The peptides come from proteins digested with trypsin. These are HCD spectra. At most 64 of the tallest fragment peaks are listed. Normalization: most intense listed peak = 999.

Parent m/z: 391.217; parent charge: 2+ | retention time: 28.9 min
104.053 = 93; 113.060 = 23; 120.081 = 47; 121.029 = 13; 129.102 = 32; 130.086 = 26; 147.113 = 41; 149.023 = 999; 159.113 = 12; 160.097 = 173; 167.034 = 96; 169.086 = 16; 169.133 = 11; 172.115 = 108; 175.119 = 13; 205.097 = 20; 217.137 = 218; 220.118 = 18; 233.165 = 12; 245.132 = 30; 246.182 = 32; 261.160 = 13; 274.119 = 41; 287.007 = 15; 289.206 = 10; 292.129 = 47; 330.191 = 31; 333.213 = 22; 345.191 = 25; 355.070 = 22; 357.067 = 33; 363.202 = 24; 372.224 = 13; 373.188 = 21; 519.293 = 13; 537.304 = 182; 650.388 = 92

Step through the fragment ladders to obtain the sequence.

Precursor neutral mass is 780.419 Da (m/z 391.217, charge state 2+).

The y-ion series, read from the C-terminus, with a start of 19.018 (water plus a proton):
y1 147.113: +128.095 = K
y2 246.182: +99.069 = V
y3 333.213: +87.031 = S
y5 537.304: +204.091 = a mass that would fit F + G
y6 650.388: +113.084 = L/I
From the final y ion to the full peptide (MH+): 131.04 = M

These steps get as far as ML[204.091]SVK, leaving the gaps open. L is written for L/I.

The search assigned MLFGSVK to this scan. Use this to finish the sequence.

FG weighs 204.090, for the gap of 204.091.
Whole peptide: calculated 780.420 Da, measured 780.419.

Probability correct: 0.98
Ions assigned: 104.053 is imm(M), 120.081 is imm(F), 129.102 is y1-H2O+, 130.086 is y1-NH3+, 147.113 is y1+, 217.137 is a2+, 245.132 is b2+, 246.182 is y2+, 274.119 is int. FGS-H2O, 292.129 is int. FGS, 333.213 is y3+, 372.224 is y4-H2O+, 519.293 is y5-H2O+, 537.304 is y5+, 650.388 is y6+